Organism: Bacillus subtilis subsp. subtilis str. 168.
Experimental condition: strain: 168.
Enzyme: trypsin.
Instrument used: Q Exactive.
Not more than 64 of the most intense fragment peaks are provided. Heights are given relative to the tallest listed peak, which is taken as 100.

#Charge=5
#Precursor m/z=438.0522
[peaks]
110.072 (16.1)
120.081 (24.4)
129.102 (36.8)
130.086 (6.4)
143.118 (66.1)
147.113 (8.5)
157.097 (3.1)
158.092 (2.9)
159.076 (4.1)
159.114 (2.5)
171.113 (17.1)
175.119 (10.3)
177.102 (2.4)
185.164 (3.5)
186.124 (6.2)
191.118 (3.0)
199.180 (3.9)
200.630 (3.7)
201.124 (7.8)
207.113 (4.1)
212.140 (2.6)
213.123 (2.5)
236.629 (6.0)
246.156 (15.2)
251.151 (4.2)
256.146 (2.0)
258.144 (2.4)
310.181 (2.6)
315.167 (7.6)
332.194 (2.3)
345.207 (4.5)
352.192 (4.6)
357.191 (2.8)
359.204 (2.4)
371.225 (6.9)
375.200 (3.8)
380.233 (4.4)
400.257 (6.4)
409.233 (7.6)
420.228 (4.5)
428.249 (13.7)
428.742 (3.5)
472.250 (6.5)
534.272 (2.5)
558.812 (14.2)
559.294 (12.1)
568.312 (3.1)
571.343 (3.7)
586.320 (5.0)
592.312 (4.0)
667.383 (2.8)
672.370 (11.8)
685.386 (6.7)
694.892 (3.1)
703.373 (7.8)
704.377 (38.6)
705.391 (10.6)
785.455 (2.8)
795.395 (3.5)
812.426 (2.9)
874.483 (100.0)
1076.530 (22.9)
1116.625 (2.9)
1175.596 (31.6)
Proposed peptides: {"KGEITGVIGSKPPHILSPEAR": "99%"}
PTMs: none | Formula: C97H164N28O29 | Calculated mass: 2185.2219 Da | Explained intensity: 24% | Bonds covered: 13 of 20 | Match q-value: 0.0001 | Protein: Putative aminopeptidase YsdC (ysdC, P94521) | Protein positions: 109-129 | Measured neutral mass: 2185.225 Da | Order not shown by the fragments: K1-G2, T5-G6, G9-K11, P12-H14, L16-S17
Ions assigned: y(1) = 175.119; y(2) = 246.156; y(3) = 375.200; y(4) = 472.250; y(4)++ = 236.629; y(6) = 672.370; y(7) = 785.455; y(10) = 1116.625; y(10)++ = 558.812; y(13)++ = 694.892; b(2) = 186.124; b(3) = 315.167; b(4) = 428.249; b(6) = 586.320; b(7) = 685.386; y(1)-NH3 = 158.092; y(3)-H2O = 357.191; b(5)-H2O++ = 256.146; b(6)-H2O = 568.312; b(7)-H2O = 667.383; a(4) = 400.257; internal TGV = 258.144; immonium H = 110.072